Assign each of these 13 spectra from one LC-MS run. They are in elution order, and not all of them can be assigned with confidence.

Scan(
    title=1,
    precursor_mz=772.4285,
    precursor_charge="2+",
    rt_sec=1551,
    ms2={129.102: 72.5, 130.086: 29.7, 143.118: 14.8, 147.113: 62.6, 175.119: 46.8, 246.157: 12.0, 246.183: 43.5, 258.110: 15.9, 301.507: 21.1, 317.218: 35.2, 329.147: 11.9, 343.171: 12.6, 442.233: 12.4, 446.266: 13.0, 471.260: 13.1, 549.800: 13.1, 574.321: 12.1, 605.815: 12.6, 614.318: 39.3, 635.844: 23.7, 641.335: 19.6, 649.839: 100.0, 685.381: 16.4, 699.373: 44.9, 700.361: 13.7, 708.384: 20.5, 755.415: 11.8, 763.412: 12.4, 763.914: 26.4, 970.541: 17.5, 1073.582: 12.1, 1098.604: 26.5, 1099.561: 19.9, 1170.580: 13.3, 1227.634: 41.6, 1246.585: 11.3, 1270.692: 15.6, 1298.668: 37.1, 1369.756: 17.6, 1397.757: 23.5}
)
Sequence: KAGVDRETIQEAVK
Reliability: very strong, 99%
Calculated monoisotopic mass: 1542.8366 Da
Bond coverage: 7 of 13
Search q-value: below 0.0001
Precursor neutral mass: 1542.842 Da
Fragment assignments:
ion	m/z
y1-H2O	129.102
y1-NH3	130.086
y1	147.113
y2	246.183
int. QE	258.110
y3	317.218
int. QEA	329.147
int. IQEA	442.233
y4	446.266
b5	471.260
b10^2+	549.800
y5	574.321
b11-NH3^2+	605.815
b11^2+	614.318
y11-NH3^2+	635.844
b12-NH3^2+	641.335
b12^2+	649.839
b13^2+	699.373
y13^2+	708.384
precursor-H2O^2+	763.412
precursor-NH3^2+	763.914
b9	970.541
y9	1073.582
b10	1098.604
b11	1227.634
b12	1298.668
b13	1397.757

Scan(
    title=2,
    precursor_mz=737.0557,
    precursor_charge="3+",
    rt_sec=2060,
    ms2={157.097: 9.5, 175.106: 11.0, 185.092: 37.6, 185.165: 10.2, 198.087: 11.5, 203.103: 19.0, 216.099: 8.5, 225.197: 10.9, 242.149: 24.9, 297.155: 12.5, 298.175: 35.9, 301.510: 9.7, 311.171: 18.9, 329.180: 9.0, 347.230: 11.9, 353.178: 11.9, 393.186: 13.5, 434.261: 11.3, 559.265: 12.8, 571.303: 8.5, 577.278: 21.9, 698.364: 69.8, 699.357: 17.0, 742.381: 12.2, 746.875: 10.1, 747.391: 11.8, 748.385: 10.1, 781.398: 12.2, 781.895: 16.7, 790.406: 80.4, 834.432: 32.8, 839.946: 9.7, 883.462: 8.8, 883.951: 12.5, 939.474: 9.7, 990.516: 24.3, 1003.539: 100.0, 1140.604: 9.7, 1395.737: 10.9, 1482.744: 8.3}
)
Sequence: TTLQSVPSPGTHPASGSAVSSLK
Reliability: strong, 90%
Calculated monoisotopic mass: 2208.1386 Da
Bond coverage: 10 of 22
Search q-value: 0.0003
Precursor neutral mass: 2208.145 Da
Fragment assignments:
ion	m/z
a2	175.106
b2-H2O	185.092
int. QS-H2O	198.087
b2	203.103
int. QS	216.099
int. LQ	242.149
b3-H2O	298.175
int. LQS-H2O	311.171
int. LQS	329.180
y3	347.230
int. PGTH	393.186
y4	434.261
int. PSPGTH	577.278
y15^2+	698.364
y17-H2O^2+	781.398
y17-NH3^2+	781.895
y17^2+	790.406
y18^2+	839.946
y19^2+	883.462
y11	1003.539
y12	1140.604
y15	1395.737
y16	1482.744

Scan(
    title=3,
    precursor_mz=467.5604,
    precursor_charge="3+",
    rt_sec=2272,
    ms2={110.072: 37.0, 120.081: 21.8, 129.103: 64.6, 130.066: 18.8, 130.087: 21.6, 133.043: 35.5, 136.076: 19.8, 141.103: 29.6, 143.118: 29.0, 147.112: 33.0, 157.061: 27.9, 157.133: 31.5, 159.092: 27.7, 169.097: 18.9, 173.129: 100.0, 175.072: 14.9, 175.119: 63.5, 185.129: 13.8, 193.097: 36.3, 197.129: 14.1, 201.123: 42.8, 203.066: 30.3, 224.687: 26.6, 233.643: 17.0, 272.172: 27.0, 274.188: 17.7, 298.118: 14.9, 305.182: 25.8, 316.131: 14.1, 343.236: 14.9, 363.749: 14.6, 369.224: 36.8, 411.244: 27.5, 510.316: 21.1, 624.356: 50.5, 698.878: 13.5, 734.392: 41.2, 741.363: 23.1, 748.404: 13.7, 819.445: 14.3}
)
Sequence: SLEWATSC(+57.02)PPPR
Reliability: strong, 90%
Calculated monoisotopic mass: 1399.6554 Da
Bond coverage: 5 of 11
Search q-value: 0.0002
Precursor neutral mass: 1399.659 Da
Fragment assignments:
ion	m/z
immonium C(cam)	133.043
immonium W	159.092
a2	173.129
y1	175.119
b2	201.123
y4^2+	233.643
y2	272.172
y3	369.224

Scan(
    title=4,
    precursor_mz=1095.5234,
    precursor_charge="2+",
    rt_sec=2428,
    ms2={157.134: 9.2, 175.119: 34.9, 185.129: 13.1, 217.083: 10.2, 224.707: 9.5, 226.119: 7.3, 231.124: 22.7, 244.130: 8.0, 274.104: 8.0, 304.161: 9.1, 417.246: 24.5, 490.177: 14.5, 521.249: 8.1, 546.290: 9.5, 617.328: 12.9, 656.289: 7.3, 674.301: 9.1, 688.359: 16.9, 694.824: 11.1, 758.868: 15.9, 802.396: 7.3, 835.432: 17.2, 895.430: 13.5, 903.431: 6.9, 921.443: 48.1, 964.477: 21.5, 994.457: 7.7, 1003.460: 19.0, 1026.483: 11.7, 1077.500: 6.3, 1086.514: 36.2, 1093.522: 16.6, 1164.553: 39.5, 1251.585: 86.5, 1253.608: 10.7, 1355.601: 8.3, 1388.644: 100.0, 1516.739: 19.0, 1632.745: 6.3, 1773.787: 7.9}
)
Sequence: ALSEGTDKHSAEEFAAELER
Reliability: very strong, 99%
Calculated monoisotopic mass: 2189.0237 Da
Bond coverage: 15 of 19
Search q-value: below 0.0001
Precursor neutral mass: 2189.032 Da
Fragment assignments:
ion	m/z
a2	157.134
y1	175.119
b2	185.129
int. SE	217.083
int. DK	244.130
int. SEG	274.104
y2	304.161
y3	417.246
y4	546.290
y5	617.328
b7-H2O	656.289
b7	674.301
y6	688.359
y12^2+	694.824
y13^2+	758.868
b8	802.396
y7	835.432
y16^2+	895.430
b9-H2O	921.443
y8	964.477
y18-H2O^2+	994.457
y18^2+	1003.460
b10	1026.483
precursor-H2O^2+	1086.514
y9	1093.522
y10	1164.553
y11	1251.585
b13	1355.601
y12	1388.644
y13	1516.739
b17	1773.787

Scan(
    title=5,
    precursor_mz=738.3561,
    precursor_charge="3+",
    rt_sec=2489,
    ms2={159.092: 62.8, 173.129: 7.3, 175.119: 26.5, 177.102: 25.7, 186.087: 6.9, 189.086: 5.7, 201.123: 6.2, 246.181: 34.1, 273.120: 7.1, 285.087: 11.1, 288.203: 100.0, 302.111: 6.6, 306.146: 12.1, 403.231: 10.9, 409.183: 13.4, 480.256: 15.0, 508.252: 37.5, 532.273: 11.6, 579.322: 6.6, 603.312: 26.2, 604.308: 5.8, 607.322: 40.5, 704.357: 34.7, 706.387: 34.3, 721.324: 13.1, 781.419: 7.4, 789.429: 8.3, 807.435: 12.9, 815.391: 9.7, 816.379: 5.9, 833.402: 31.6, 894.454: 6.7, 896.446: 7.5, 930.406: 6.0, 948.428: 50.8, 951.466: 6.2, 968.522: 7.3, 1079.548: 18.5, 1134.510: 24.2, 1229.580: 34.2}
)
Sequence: VGDHVVVTSGQWDETAEDIR
Reliability: very strong, 99%
Calculated monoisotopic mass: 2212.0396 Da
Bond coverage: 14 of 19
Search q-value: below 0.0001
Precursor neutral mass: 2212.046 Da
Fragment assignments:
ion	m/z
immonium W	159.092
int. VT-CO	173.129
y1	175.119
int. GQ	186.087
int. TS	189.086
int. VT	201.123
int. SGQ	273.120
y2	288.203
y3	403.231
b4	409.183
a5	480.256
b5	508.252
y4	532.273
a6	579.322
y5	603.312
b6	607.322
y6	704.357
b7	706.387
b8-H2O	789.429
b8	807.435
y7-H2O	815.391
y7-NH3	816.379
y7	833.402
y8	948.428
b11	1079.548
y9	1134.510

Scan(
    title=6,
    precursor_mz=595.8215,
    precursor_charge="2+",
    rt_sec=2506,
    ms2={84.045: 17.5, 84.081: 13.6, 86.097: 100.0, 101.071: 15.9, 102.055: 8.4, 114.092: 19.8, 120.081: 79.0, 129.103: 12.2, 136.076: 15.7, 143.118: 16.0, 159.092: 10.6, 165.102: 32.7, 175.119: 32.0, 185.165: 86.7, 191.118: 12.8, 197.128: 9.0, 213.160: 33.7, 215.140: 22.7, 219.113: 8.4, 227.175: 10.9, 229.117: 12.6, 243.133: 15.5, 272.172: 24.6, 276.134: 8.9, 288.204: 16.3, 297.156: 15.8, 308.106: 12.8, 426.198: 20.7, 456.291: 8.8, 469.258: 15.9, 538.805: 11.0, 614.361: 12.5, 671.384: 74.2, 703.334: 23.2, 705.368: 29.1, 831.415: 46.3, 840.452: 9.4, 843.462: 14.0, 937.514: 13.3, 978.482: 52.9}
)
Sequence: VIFC(+57.02)GGTALPR
Reliability: very strong, 99%
Calculated monoisotopic mass: 1189.6278 Da
Bond coverage: 7 of 10
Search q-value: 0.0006
Precursor neutral mass: 1189.628 Da
Fragment assignments:
ion	m/z
immonium L/I	86.097
immonium F	120.081
y1	175.119
a2	185.165
b2	213.160
y2	272.172
int. FC(+57.02)	308.106
y4	456.291
y6	614.361
y7	671.384
y8	831.415
y9	978.482

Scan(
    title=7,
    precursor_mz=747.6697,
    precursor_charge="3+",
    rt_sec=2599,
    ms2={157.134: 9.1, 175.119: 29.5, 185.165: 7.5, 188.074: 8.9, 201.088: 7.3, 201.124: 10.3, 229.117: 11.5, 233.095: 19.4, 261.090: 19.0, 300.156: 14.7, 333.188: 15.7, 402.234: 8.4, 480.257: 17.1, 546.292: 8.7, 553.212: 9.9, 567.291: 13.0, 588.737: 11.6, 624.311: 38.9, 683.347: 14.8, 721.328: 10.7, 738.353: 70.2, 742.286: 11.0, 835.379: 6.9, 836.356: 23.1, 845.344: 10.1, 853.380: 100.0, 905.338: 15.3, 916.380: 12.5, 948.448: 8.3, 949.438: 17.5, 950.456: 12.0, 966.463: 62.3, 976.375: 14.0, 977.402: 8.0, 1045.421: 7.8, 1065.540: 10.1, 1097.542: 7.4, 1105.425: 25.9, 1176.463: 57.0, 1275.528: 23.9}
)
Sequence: MENETHYAEAVIDNGSFGTR
Reliability: very strong, 99%
Calculated monoisotopic mass: 2239.9804 Da
Bond coverage: 14 of 19
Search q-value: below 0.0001
Precursor neutral mass: 2239.987 Da
Fragment assignments:
ion	m/z
y1	175.119
int. AE	201.088
int. ID-CO	201.124
int. ID	229.117
a2	233.095
b2	261.090
int. EAV	300.156
y3	333.188
y4	480.257
b9^2+	553.212
y5	567.291
b10^2+	588.737
y6	624.311
y7-NH3	721.328
y7	738.353
b6	742.286
y8-NH3	836.356
y8	853.380
b7	905.338
y9-H2O	948.448
y9-NH3	949.438
y9	966.463
b8	976.375
y10	1065.540
b9	1105.425
b10	1176.463
b11	1275.528

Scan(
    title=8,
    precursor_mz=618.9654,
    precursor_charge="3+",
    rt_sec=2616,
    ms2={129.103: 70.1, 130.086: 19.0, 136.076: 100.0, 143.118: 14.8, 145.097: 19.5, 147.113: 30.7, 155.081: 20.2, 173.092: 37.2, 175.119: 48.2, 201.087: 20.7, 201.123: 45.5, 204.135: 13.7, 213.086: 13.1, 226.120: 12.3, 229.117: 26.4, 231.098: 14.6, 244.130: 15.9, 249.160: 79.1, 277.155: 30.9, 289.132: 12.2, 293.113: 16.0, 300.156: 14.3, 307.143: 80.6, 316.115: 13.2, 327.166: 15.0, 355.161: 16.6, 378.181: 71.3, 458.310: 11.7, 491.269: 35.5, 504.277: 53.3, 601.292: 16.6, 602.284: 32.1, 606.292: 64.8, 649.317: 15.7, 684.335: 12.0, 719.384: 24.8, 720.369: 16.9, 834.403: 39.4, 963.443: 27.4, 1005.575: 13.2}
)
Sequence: LYESGVATAEDIDIAC(+57.02)K
Reliability: weak, 50%
Competing matches: LYESGVATAEDIDLAC(+57.02)K - weak, 50%
Precursor neutral mass: 1853.874 Da
Fragment assignments (top candidate):
ion	m/z
y1-H2O	129.103
y1-NH3	130.086
immonium Y	136.076
int. AT-CO	145.097
y1	147.113
int. AT-H2O	155.081
int. AT	173.092
int. AE	201.087
int. DI-CO	201.123
int. SGV-H2O	226.120
int. DI	229.117
int. SGV	244.130
a2	249.160
b2	277.155
y2-H2O	289.132
int. YE	293.113
int. DIA	300.156
y2	307.143
int. AED	316.115
y3	378.181
y4	491.269
y5	606.292
b6	649.317
y6	719.384
y7	834.403
y8	963.443

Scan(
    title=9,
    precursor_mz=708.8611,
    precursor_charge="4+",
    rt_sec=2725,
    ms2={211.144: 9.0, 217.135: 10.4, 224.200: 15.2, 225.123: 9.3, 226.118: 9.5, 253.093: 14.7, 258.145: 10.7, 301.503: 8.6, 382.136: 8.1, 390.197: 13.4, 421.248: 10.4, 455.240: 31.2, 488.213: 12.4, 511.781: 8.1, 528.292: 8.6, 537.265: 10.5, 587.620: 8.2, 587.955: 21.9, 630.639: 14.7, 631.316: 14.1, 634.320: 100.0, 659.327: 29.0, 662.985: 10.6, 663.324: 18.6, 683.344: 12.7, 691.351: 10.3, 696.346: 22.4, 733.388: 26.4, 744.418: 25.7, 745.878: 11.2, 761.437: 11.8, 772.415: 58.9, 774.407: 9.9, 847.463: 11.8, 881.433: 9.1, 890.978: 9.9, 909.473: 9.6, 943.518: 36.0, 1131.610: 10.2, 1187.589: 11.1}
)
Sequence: RVNTGMIHINDGTVHDEPIVPFGGEK
Reliability: very strong, 99%
Calculated monoisotopic mass: 2831.4025 Da
Bond coverage: 13 of 25
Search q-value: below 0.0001
Precursor neutral mass: 2831.415 Da
Fragment assignments:
ion	m/z
int. PI	211.144
int. HD	253.093
y2-H2O	258.145
int. HDE	382.136
y4	390.197
b8^2+	455.240
int. PFGGE	488.213
b9^2+	511.781
b5	528.292
y5	537.265
b16^3+	587.620
b17^3+	630.639
y6	634.320
b6	659.327
b18^3+	662.985
b18^3+ isotope	663.324
b13-H2O^2+	696.346
y7	733.388
a7	744.418
b14-H2O^2+	745.878
b7	772.415
b8	909.473
y9	943.518
y11	1187.589

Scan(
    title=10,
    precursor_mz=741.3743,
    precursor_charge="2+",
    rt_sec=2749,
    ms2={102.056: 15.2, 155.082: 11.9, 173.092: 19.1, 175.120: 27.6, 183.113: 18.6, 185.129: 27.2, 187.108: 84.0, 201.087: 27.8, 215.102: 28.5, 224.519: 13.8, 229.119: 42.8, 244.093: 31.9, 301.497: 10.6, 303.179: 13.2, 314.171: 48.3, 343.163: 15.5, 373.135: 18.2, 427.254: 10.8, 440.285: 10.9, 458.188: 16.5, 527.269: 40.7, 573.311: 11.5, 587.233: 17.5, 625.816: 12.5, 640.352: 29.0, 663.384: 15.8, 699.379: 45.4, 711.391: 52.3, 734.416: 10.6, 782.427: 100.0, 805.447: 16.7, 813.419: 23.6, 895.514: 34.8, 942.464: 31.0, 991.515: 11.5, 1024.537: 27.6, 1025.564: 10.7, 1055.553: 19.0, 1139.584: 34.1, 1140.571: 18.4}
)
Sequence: DVQDEIAALSHQR
Reliability: very strong, 99%
Calculated monoisotopic mass: 1480.7270 Da
Bond coverage: 10 of 12
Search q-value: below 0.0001
Precursor neutral mass: 1480.734 Da
Fragment assignments:
ion	m/z
immonium E	102.056
y1	175.120
a2	187.108
b2	215.102
int. QD	244.093
y2	303.179
b3	343.163
int. QDE	373.135
b4	458.188
y4	527.269
b5	587.233
y11-NH3^2+	625.816
y5	640.352
y6	711.391
y7	782.427
y8	895.514
y10	1139.584
Another precursor seems to contribute: IAELLENPGIAADR (2+), giving b2 185.129, b3 314.171, b4 427.254, y7 699.379, y8 813.419, y9 942.464, y10 1055.553

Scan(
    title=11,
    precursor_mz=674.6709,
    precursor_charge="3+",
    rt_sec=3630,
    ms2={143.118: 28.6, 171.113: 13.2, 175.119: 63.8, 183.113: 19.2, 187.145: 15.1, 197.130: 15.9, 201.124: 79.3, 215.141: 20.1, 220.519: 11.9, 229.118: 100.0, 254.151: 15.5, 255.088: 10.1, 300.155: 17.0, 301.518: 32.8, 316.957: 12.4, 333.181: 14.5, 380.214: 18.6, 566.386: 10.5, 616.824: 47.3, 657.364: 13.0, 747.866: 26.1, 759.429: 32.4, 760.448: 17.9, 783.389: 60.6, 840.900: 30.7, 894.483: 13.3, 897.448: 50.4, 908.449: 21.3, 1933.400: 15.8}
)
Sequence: VELDAFDSAVTDWELRR
Reliability: strong, 90%
Calculated monoisotopic mass: 2020.9854 Da
Bond coverage: 7 of 16
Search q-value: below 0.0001
Precursor neutral mass: 2020.991 Da
Fragment assignments:
ion	m/z
int. AV-CO	143.118
int. AV	171.113
y1	175.119
a2	201.124
b2	229.118
int. LDA	300.155
y5^2+	380.214
y10^2+	616.824
y12^2+	747.866
y5	759.429
y13^2+	783.389
y14^2+	840.900
y15^2+	897.448

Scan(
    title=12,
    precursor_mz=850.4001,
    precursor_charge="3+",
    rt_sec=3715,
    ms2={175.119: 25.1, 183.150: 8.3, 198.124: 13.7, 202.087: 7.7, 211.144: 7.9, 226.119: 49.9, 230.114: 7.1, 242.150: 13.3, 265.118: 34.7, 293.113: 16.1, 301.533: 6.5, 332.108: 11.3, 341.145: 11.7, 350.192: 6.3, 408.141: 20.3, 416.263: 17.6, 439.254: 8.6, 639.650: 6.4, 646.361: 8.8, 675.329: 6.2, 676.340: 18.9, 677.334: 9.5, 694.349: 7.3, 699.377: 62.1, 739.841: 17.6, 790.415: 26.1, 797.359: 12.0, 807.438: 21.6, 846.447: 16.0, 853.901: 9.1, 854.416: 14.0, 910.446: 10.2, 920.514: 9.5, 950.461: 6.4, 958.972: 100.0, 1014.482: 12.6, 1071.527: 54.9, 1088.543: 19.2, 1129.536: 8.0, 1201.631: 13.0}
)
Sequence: YEDPQPLLDEIAEMDEASATRR
Reliability: strong, 90%
Calculated monoisotopic mass: 2548.1751 Da
Bond coverage: 10 of 21
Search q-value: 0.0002
Precursor neutral mass: 2548.178 Da
Fragment assignments:
ion	m/z
y1	175.119
int. PL-CO	183.150
int. PQ-CO	198.124
int. PL	211.144
int. PQ	226.119
int. ASA	230.114
a2	265.118
b2	293.113
int. DPQ	341.145
b3	408.141
int. PLLD	439.254
y12^2+	675.329
y13^2+	739.841
y7	790.415
y14^2+	797.359
y15^2+	853.901
y16^2+	910.446
y17-NH3^2+	950.461
y17^2+	958.972
y18-NH3^2+	1014.482
y19^2+	1071.527

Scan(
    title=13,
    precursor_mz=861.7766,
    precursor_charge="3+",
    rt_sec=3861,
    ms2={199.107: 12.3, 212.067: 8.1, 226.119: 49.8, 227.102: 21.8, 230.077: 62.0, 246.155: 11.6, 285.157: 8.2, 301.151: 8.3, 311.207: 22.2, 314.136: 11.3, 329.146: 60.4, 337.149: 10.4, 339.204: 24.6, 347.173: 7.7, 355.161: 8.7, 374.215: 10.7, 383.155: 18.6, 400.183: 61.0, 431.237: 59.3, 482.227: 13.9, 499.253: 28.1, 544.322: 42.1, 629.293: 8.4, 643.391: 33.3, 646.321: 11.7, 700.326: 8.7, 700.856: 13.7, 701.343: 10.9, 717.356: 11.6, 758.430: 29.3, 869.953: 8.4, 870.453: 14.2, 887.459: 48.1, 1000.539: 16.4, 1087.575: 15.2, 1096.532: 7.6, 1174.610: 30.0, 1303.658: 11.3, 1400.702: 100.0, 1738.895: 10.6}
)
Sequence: DNVAVFAQPGALPESSLEDVIGQAR
Reliability: very strong, 98%
Calculated monoisotopic mass: 2582.2976 Da
Bond coverage: 18 of 24
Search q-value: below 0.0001
Precursor neutral mass: 2582.308 Da
Fragment assignments:
ion	m/z
int. PE-CO	199.107
b2-H2O	212.067
int. QP	226.119
int. PE	227.102
b2	230.077
y2	246.155
int. NVA	285.157
a3	301.151
int. PES	314.136
b3	329.146
int. PGAL	339.204
int. FAQ	347.173
y3	374.215
b4-NH3	383.155
b4	400.183
y4	431.237
b5-NH3	482.227
b5	499.253
y5	544.322
b6-NH3	629.293
y6	643.391
b6	646.321
b7-NH3	700.326
y13^2+	700.856
b7	717.356
y17^2+	869.953
y17^2+ isotope	870.453
y8	887.459
y9	1000.539
y10	1087.575
y11	1174.610
y12	1303.658
y13	1400.702
y17	1738.895

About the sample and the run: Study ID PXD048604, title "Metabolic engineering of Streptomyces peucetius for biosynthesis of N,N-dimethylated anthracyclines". Sample organism: Streptomyces peucetius subsp. caesius. The digestion used trypsin. Mass spectrometer: Q Exactive HF. Fragmentation method: HCD.